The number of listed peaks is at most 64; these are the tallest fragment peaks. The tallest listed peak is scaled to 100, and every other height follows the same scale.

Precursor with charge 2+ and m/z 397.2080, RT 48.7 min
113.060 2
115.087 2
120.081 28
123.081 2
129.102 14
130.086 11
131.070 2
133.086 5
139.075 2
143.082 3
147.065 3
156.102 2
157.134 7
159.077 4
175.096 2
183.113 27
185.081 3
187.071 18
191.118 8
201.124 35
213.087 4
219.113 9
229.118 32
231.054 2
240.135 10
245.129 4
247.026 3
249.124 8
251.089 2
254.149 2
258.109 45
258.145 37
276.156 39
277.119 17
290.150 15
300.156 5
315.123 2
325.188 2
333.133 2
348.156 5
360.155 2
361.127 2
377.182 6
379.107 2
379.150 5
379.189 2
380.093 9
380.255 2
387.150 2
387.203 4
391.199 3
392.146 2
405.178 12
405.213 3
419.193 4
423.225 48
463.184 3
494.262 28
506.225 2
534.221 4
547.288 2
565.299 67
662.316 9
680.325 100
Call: LDAAFEK 90%
PTMs: none; Calculated mass: 792.4018 Da; Mass error: -0.4 ppm; Explained intensity: 81%; Cleavages seen: 5 of 6; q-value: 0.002; Observed mass: 792.401 Da
Fragment ions: [(680.325, "y6"), (565.299, "y5"), (423.225, "y3"), (258.109, "DAA internal"), (276.156, "y2"), (258.145, "y2-H2O"), (201.124, "a2"), (229.118, "b2"), (494.262, "y4"), (120.081, "immonium F"), (187.071, "DA internal"), (277.119, "FE internal"), (290.150, "AAF internal"), (129.102, "y1-H2O"), (405.178, "DAAF internal"), (130.086, "y1-NH3"), (662.316, "y6-H2O"), (219.113, "AF internal"), (249.124, "FE-CO internal"), (191.118, "AF-CO internal"), (348.156, "AFE internal"), (300.156, "b3"), (159.077, "DA-CO internal"), (419.193, "AAFE internal"), (405.213, "y3-H2O"), (143.082, "AA internal"), (547.288, "y5-H2O"), (115.087, "AA-CO internal")]

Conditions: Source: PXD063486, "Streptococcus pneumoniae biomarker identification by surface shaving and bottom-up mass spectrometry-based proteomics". The material is from Streptococcus pneumoniae. Sample details: strain: CCUG 17113; material: intact cells (surface-shaved peptides); medium: Columbia agar with 5% horse blood; time: 18 h (stationary phase); extract: trypsin surface shaving; method: Orbitrap Fusion Lumos, DDA. Protein digestion was performed with trypsin.